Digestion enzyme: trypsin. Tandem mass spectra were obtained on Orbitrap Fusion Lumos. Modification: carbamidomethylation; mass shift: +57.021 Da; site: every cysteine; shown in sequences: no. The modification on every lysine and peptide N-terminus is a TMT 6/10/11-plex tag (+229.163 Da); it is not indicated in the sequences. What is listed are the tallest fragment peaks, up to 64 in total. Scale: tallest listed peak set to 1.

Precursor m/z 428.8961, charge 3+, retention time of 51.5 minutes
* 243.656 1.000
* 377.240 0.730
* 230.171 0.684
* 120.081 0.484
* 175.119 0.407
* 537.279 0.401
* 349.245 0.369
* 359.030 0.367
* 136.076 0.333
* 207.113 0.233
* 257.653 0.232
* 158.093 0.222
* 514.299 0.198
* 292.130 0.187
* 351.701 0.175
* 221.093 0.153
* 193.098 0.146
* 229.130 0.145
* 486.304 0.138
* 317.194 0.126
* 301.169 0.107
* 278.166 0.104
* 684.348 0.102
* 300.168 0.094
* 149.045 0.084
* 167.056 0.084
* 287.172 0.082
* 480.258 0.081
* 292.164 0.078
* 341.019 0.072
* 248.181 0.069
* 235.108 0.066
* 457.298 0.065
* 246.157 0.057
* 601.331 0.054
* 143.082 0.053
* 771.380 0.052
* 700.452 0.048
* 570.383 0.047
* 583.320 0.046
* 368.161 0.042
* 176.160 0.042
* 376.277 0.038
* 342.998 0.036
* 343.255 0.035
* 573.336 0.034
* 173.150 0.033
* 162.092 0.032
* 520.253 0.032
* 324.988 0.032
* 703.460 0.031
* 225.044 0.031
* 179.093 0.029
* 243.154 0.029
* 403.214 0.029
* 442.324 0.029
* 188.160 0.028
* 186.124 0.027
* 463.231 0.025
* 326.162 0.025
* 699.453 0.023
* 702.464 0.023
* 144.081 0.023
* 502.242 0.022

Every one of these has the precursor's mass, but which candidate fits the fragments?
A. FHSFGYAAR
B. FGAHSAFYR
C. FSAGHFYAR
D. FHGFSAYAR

A, FHSFGYAAR. Ion types: b and y; matched: 13 for A, 2 for B, 3 for C and 8 for D.

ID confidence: secure
Peak labels: 175.119 y1, 246.157 y2, 317.194 y3, 480.258 y4, 537.279 y5, 684.348 y6, 771.380 y7, 377.240 b1, 514.299 b2, 257.653 b2^2+, 601.331 b3, 301.169 b3^2+, 403.214 b5^2+, 158.093 y1-17, 229.130 y2-17, 300.168 y3-17, 463.231 y4-17, 520.253 y5-17, 583.320 b3-18, 292.164 b3-18^2+, 349.245 a1, 486.304 a2, 573.336 a3, 143.082 int AA, 193.098 int GY-28, 207.113 int SF-28, 221.093 int GY, 235.108 int SF, 292.130 int SFG, 368.161 int FGY, 120.081 F immonium, 136.076 Y immonium, 230.171 whole tag